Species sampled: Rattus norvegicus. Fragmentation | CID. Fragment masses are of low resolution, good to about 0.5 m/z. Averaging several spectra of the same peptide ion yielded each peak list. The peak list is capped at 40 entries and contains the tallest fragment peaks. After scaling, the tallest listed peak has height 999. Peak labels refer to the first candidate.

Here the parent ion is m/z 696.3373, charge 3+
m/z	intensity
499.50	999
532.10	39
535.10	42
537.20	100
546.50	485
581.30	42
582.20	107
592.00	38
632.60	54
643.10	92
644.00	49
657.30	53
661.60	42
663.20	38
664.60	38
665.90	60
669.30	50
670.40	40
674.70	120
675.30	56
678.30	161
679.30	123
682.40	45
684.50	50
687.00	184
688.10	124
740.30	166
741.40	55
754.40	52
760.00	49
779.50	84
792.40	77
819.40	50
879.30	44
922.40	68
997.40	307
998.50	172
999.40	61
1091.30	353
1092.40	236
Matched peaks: {"y8^2": 499.50, "y8": 997.40, "y8+i": 998.50, "y6": 740.30, "b6": 678.30, "b13^2": 674.70, "b11-NH3^2 or b11-H2O^2": 537.20, "y6+i": 741.40, "b5": 581.30}
Matches:
* SVHQEPLNGGAPC(cam)PPLEER [good]
Mods: carbamidomethylation on C13
Molecular formula: C88H139N27O30S
Backbone bonds with an ion: 4 of 18
Residues the ladder does not order: S1-E5, L7-A11, P12-C13, P14-R19